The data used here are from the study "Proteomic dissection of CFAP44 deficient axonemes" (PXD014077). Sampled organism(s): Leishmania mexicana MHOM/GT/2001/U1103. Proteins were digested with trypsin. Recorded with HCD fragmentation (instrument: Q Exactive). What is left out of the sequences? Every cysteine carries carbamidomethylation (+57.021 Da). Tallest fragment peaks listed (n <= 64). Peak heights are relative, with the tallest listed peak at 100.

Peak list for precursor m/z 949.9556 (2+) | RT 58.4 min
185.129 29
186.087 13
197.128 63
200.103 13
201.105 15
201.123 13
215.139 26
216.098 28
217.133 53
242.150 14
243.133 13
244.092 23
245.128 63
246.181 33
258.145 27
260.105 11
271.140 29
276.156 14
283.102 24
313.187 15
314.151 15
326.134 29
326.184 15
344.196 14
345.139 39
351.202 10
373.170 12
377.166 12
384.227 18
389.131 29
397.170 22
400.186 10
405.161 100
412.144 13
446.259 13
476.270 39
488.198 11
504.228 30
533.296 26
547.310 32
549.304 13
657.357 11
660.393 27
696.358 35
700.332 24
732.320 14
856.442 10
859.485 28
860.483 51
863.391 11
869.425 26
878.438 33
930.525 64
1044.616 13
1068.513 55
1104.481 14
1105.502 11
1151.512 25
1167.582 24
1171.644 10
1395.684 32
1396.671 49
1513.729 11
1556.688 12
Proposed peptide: VPFCPMVGSEVYSAEVK
Reliability: 99%
Precursor mass error: +0.7 ppm | Intensity explained: 32% | Bonds covered: 10 of 16 | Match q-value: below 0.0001 | Protein: RuvB-like helicase (LMXM_33_3500, E9B5D9) | Residues: 94-110 | Neutral mass: 1897.897 Da
Annotation:
246.18,y2
446.26,y4
533.30,y5
696.36,y6
1068.51,y10
1167.58,y11
1395.68,y13
197.13,b2
344.20,b3
504.23,b4
732.32,b6
1104.48,b10
326.18,b3-H2O
373.17,VGSE internal
389.13,CPM internal
405.16,PFC internal
488.20,CPMV internal